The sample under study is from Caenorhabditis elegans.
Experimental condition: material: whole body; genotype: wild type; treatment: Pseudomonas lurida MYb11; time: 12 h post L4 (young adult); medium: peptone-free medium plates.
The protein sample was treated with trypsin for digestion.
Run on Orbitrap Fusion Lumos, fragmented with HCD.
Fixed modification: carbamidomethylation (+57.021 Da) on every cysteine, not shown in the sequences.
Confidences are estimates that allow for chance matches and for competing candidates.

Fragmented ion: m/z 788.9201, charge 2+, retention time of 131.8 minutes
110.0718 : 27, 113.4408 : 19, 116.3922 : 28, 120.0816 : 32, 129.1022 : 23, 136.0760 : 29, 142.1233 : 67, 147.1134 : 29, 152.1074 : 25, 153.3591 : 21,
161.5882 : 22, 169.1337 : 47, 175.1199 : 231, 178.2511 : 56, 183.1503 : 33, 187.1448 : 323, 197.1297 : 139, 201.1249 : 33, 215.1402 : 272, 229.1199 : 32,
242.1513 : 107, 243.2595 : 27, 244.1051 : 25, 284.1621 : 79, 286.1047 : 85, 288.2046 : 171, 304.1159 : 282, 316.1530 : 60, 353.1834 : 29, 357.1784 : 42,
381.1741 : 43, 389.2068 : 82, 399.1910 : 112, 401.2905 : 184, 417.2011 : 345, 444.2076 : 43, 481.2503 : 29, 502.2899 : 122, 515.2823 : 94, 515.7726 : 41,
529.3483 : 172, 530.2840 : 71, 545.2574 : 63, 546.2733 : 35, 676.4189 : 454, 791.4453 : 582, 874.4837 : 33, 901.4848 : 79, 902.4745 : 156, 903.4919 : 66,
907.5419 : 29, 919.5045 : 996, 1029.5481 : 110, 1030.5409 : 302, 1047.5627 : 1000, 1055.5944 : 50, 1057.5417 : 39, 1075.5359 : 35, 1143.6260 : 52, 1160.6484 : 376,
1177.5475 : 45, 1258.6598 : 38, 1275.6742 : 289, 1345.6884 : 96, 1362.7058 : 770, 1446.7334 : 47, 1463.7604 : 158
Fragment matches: y(1) = 175.1199 | y(2) = 288.2046 | y(3) = 401.2905 | y(4) = 529.3483 | y(5) = 676.4189 | y(6) = 791.4453 | y(7) = 919.5045 | y(8) = 1047.5627 | y(9) = 1160.6484 | y(10) = 1275.6742 | y(11) = 1362.7058 | y(12) = 1463.7604 | b(2) = 215.1402 | b(4) = 417.2011 | b(5) = 530.2840 | y(7)-17 = 902.4745 | y(8)-18 = 1029.5481 | y(8)-17 = 1030.5409 | y(8)-18(2+) = 515.2823 | y(8)-17(2+) = 515.7726 | y(9)-17 = 1143.6260 | y(10)-17 = 1258.6598 | y(11)-17 = 1345.6884 | y(12)-17 = 1446.7334 | b(2)-18 = 197.1297 | b(3)-18 = 284.1621 | b(4)-18 = 399.1910 | a(2) = 187.1448 | a(4) = 389.2068 | a(5) = 502.2899 | internal DL-28 = 201.1249 | internal DL = 229.1199 | internal LQ = 242.1513 | internal TSD-18 = 286.1047 | internal TSD = 304.1159 | internal SDL = 316.1530 | internal DLQ = 357.1784 | immonium F = 120.0816
Best hit: ITSDLQQDFQLLR
Estimated probability: 99%
Mods: none; Chemical formula: C69H113N19O23; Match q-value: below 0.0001; Source protein: Tyramine beta-hydroxylase (tbh-1, Q9XTQ6); Organism: Caenorhabditis elegans